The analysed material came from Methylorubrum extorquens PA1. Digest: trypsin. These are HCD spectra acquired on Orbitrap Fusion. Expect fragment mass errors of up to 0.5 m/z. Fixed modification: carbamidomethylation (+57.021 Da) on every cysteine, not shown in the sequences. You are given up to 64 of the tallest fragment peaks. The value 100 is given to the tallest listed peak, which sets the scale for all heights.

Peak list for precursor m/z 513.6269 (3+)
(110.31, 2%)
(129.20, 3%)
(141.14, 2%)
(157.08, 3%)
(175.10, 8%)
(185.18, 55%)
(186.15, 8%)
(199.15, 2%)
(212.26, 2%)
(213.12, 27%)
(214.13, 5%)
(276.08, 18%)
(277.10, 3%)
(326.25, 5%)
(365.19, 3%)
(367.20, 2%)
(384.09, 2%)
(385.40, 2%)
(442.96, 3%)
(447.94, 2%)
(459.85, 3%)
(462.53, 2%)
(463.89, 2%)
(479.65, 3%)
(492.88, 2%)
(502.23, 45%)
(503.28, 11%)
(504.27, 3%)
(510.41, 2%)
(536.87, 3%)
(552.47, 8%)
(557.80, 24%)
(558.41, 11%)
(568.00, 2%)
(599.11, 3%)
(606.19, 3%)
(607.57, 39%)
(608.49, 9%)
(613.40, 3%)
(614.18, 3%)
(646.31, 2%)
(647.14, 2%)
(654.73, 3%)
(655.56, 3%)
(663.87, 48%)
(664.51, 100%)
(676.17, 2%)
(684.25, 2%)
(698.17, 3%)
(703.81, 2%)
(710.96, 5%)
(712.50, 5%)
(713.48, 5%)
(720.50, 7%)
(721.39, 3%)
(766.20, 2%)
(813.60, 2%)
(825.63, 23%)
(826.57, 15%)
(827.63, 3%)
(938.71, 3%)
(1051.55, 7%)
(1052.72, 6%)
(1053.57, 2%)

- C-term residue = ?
  That is arginine (R).

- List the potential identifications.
  VILVGNLGRDPETR
Certainty: very strong

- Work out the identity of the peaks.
  157.08 = y1-H2O | 175.10 = y1 | 185.18 = a2 | 213.12 = b2 | 276.08 = y2 | 326.25 = b3 | 502.23 = y4 | 503.28 = y4 iso1 | 557.80 = y10(2+) | 568.00 = b11(2+) | 607.57 = y11(2+) | 663.87 = y12(2+) | 720.50 = y13(2+)

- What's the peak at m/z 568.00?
  m/z 568.00, ion b11(2+), the first 11 residues (VILVGNLGRDP), charge 2+.